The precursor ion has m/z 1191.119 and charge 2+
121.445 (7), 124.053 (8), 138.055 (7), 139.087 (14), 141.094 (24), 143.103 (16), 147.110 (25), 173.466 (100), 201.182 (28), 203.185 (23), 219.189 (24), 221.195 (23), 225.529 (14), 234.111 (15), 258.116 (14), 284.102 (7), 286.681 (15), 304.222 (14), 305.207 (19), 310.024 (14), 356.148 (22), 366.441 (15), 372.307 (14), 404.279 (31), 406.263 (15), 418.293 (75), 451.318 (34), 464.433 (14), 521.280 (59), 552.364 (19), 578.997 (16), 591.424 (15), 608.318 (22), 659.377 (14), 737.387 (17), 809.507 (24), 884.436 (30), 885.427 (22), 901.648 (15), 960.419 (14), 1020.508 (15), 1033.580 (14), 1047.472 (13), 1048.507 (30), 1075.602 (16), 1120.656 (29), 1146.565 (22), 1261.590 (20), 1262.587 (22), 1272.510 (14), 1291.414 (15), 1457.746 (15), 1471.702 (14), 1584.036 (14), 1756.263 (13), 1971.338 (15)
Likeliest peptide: (+304.21)-TDSFEYVDPVDGTVTK(+304.21)
Assignment confidence: high, 99%
PTMs: an iTRAQ 8-plex tag on the N-terminus and an iTRAQ 8-plex tag on K16; Molecular formula: C92[13C]14H165N23[15N]2O36; Matched intensity: 28%; Backbone bonds with an ion: 9 of 15; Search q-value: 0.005; Measured neutral mass: 2380.223 Da; Residues whose order the peaks leave open: F4-E5, Y6-V7, P9-D11, G12-V14
Matched peaks: 521.280: b2 | 451.318: y1 | 884.436: b5 | 1120.656: y8 | 809.507: y5 | 1146.565: b7 | 608.318: b3 | 1262.587: b8 M+1 | 1261.590: b8 | 552.364: y2 | 737.387: b4-H2O | 406.263: b1 | 659.377: y10-NH3^2

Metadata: Species of origin: Sus scrofa domesticus. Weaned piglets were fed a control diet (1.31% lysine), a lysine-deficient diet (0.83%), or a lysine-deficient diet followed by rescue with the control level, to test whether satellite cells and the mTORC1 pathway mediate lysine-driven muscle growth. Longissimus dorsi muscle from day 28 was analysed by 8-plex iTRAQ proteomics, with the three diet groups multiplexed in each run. Sample conditions: run type: fraction series; strain: Duroc x Landrace x Large White crossbred; material: longissimus dorsi skeletal muscle; multiplexed diets: control (1.31% lysine), lysine deficiency (0.83% lysine), lysine rescue, pooled reference; fraction: 8. Proteins were proteolysed with trypsin. The instrument was Orbitrap Fusion, and the fragmentation method was HCD.